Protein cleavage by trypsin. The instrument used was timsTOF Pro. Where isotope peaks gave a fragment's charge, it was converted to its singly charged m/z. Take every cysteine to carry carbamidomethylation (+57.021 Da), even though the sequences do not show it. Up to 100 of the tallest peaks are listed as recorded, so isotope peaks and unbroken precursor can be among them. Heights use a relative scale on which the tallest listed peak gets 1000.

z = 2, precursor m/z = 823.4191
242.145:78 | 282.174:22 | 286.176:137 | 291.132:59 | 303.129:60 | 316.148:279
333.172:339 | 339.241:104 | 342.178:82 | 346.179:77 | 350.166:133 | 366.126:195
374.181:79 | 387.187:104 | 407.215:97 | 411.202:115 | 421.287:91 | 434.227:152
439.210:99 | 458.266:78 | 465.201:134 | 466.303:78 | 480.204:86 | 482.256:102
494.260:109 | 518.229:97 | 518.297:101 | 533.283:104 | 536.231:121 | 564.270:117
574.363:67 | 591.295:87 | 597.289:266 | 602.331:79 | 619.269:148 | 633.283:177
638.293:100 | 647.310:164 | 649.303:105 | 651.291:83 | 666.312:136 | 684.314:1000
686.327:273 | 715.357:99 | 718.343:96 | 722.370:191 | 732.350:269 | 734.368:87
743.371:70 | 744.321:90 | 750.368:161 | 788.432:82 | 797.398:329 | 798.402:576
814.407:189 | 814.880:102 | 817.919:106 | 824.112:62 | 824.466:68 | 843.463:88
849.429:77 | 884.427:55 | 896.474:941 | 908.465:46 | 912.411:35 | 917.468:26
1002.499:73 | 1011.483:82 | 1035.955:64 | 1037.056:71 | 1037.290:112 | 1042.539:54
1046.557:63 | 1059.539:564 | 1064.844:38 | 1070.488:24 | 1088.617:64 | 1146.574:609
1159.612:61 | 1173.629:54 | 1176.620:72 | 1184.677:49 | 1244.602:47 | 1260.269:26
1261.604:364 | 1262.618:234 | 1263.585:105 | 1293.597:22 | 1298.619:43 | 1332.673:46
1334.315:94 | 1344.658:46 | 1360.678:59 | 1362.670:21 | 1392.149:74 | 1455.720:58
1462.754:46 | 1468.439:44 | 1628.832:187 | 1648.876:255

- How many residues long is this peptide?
  15 amino acid residues.

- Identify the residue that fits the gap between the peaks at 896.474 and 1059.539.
  Difference 163.065, in line with tyrosine (Y) (residue mass 163.063).

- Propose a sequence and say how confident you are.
  IATVDSYVISYTGEK, 99%

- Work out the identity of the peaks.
    684.314 y6
  896.474 y8
  1146.574 y10
  1059.539 y9
  1261.604 y11
  333.172 y3
  797.398 y7
  316.148 y3-NH3
  732.350 b7-H2O
  597.289 y5
  722.370 a7
  814.407 p-H2O 2+
  750.368 b7
  434.227 y4
  286.176 b3
  666.312 y6-H2O
  465.201 int. VDSY
  387.187 int. ATVD
  482.256 b5-H2O
  849.429 b8
  1360.678 y12

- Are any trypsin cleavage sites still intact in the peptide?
  No.

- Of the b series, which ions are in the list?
  b3, b7 and b8.

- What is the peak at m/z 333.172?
  The signal at m/z 333.172 is annotated y3: the last 3 residues (GEK), charge 1+.